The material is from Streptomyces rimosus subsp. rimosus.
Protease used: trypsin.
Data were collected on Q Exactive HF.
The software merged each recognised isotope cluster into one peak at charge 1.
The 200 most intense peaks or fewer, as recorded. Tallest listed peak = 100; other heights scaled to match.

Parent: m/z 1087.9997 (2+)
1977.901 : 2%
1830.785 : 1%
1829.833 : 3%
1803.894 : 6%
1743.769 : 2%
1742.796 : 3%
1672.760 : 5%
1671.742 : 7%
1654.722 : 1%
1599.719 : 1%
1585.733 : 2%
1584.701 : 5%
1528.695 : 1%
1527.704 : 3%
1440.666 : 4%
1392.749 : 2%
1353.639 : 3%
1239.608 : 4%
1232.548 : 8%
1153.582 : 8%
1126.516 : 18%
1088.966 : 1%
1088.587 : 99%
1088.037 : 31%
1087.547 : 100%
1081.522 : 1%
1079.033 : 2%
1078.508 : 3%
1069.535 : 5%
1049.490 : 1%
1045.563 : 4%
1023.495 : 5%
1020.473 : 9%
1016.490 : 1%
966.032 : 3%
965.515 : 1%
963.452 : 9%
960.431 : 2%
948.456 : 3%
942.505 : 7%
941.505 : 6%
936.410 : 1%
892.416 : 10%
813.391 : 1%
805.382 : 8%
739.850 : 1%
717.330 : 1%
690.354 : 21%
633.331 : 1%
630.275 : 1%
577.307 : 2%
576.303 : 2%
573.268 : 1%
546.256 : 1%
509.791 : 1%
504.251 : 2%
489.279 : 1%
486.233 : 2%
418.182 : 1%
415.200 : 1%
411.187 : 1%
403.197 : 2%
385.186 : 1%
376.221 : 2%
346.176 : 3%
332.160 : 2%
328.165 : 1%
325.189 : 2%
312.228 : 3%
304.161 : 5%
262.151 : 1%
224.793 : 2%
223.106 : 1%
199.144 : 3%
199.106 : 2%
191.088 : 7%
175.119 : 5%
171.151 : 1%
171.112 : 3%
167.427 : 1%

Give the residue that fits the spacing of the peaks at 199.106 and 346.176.
Measured gap 147.070 versus residue mass 147.068: a match to phenylalanine (F).

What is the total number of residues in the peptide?
It has 22 residues.

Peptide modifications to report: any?
Yes. Modification entry: deamidation on N15.

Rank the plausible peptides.
TPFSASGSSNIYASN[Deamidated]GGSNISR 0.99

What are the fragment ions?
171.11 a2; 175.12 y1; 199.11 b2; 262.15 y2; 328.17 b3-H2O; 332.16 internal PFS; 346.18 b3; 403.20 internal PFSA; 415.20 b4-H2O; 486.23 b5-H2O; 489.28 y4; 504.25 b5; 573.27 b6-H2O; 576.30 y5; 633.33 y6; 690.35 y7; 717.33 b8-H2O; 805.38 y8; 892.42 y9; 936.41 b10; 963.45 y10; 1049.49 b11; 1126.52 y11; 1239.61 y12; 1353.64 y13; 1440.67 y14; 1527.70 y15; 1528.70 y15 M+1; 1654.72 y17-NH3; 1671.74 y17; 1672.76 y17 M+1; 1742.80 y18; 1829.83 y19